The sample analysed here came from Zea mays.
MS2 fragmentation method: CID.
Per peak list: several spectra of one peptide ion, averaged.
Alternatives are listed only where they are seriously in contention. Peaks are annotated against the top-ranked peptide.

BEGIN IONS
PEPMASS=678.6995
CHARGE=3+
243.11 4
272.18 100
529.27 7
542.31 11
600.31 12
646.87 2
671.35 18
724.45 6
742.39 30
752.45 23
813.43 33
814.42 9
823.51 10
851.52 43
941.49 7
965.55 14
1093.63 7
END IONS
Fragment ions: y(2) at 272.18 | y(5) at 529.27 | b(5) at 542.31 | y(6) at 600.31 | b(12)^2+ at 646.87 | y(7) at 671.35 | a(7) at 724.45 | y(8) at 742.39 | b(7) at 752.45 | y(9) at 813.43 | b(8) at 851.52 | y(10) at 941.49 | b(9) at 965.55 | b(10) at 1093.63
Putative IDs: {"SGIRQPLVNQQAAAAAADPR": "99%"}
Formula: C85H144N30O28 | Monoisotopic mass: 2033.0766 Da